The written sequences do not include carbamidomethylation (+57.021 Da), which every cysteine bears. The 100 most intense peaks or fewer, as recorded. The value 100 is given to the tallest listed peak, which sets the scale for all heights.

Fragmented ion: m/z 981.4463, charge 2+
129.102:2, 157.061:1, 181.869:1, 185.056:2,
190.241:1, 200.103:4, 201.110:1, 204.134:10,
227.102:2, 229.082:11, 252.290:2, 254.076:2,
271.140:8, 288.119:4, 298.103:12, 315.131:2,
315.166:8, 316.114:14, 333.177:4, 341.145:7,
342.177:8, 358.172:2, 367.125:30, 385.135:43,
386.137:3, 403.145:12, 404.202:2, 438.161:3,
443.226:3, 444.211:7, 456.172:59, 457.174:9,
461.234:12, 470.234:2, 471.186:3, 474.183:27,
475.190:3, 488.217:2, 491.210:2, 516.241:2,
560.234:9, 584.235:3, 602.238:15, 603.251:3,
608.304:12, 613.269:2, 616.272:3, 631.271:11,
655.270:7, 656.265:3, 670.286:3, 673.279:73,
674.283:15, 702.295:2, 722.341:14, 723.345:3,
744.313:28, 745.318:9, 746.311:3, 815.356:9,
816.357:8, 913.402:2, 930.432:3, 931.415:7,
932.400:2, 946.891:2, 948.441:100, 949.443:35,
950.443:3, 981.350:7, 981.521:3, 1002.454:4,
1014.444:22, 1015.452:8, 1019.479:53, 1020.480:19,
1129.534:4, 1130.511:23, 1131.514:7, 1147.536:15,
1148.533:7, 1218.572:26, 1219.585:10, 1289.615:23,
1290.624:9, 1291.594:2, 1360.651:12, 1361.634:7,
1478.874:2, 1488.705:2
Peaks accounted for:
129.102  y1-H2O
200.103  int AQ
204.134  y2
227.102  int PE
229.082  b2
271.140  int AQA
288.119  a3
298.103  b3-H2O
315.131  int QEG
315.166  y3-H2O
316.114  b3
333.177  y3
341.145  int PEN
342.177  int AQAA
358.172  int SAQA
385.135  b4-H2O
386.137  b4-H2O iso1
403.145  b4
443.226  y4-H2O
444.211  y4-NH3
456.172  b5-H2O
457.174  b5-H2O iso1
461.234  y4
474.183  b5
475.190  b5 iso1
488.217  int PENF
584.235  b6-H2O
602.238  b6
608.304  y5
616.272  int PENFQ
655.270  b7-H2O
673.279  b7
674.283  b7 iso1
722.341  y6
723.345  y6 iso1
744.313  b8
745.318  int PENFQE
815.356  b9
816.357  b9 iso1
930.432  y8-H2O
931.415  y8-NH3
948.441  y8
949.443  y8 iso1
950.443  y8 iso2
1002.454  y9-NH3
1014.444  b11
1015.452  b11 iso1
1019.479  y9
1020.480  y9 iso1
1129.534  y10-H2O
1130.511  y10-NH3
1131.514  y10-NH3 iso1
1147.536  y10
1148.533  y10 iso1
1218.572  y11
1219.585  y11 iso1
1289.615  y12
1290.624  y12 iso1
1360.651  y13
1488.705  y14
Proposed peptide: (ac)-ADSSAQAAAQAPENFQEGK, 0.99
Formula: C81H124N24O33
Precursor error: +0.9 ppm
Bond coverage: 15 of 18
Protein match: Transcription initiation factor TFIID subunit 7-like (TAF7L, Q5H9L4)
Protein's organism: Homo sapiens
Residues whose order the peaks leave open: A1-D2, P12-E13, G18-K19

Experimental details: Sample organism: Homo sapiens. Fragmentation type: HCD.